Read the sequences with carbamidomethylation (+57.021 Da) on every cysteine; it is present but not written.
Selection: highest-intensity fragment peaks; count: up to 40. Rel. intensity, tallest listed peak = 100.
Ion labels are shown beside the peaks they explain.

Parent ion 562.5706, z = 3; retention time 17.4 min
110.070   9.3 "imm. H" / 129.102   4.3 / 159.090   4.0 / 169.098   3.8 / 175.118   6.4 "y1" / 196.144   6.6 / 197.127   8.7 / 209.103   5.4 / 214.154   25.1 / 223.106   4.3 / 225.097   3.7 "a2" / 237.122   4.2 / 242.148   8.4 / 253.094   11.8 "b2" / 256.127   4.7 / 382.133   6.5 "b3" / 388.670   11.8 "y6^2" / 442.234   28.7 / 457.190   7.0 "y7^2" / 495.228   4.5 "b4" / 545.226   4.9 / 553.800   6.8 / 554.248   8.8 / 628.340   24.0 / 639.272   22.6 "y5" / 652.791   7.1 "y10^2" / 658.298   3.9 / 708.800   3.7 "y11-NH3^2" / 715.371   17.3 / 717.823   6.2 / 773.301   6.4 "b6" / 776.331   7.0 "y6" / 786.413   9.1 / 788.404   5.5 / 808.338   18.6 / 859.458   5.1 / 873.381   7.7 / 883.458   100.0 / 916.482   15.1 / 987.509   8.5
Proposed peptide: DHELYDHHGEYDR
Assignment confidence: 99%
Formula: C72H96N22O26; Theoretical neutral mass: 1684.6866 Da; Bond coverage: 7 of 12; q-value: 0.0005; Protein: QKR58E-1 (qkr58E-1, O44435); Position in protein: 291-303; Precursor neutral mass: 1684.690 Da; Residues whose order the peaks leave open: D1-H2, Y5-D6, G9-D12

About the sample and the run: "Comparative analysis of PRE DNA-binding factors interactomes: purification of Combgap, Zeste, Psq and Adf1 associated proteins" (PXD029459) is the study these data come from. Organism: Drosophila melanogaster. Sample conditions: strain: S2 cells; material: nuclear extract; extract: immunoprecipitation eluate. Protease used: trypsin. Instrument of acquisition: Orbitrap Fusion Lumos.